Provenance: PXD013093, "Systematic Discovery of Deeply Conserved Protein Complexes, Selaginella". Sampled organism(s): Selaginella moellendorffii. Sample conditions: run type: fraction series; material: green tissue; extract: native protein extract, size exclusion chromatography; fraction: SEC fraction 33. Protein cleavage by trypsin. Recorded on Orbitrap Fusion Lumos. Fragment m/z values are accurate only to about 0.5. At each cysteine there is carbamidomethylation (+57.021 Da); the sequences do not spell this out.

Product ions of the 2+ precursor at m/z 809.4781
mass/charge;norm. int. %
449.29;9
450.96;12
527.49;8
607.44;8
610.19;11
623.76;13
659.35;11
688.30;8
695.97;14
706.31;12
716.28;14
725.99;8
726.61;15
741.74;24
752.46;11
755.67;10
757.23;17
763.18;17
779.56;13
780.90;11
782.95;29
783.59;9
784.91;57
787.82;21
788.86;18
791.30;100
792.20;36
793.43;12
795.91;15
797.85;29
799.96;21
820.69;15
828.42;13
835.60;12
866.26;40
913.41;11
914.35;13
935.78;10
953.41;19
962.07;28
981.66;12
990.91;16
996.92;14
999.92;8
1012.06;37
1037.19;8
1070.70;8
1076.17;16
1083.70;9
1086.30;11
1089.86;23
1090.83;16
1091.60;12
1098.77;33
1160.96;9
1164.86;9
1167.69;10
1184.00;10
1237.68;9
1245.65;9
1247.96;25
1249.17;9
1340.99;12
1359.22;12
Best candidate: IGSISAVEELVFLKL
ID confidence: 0.90
Mods: none | Formula: C76H128N16O22 | Mass error: +1.7 ppm | Share of listed intensity explained: 14% | Bonds covered: 6 of 14 | Precursor neutral mass: 1616.942 Da
Ions assigned: b10-H2O 981.66, y8 990.91, y9 1089.86, y9 M+1 1090.83, b11 1098.77, y10 1160.96, b12 1245.65, y11 1247.96, b13-H2O 1340.99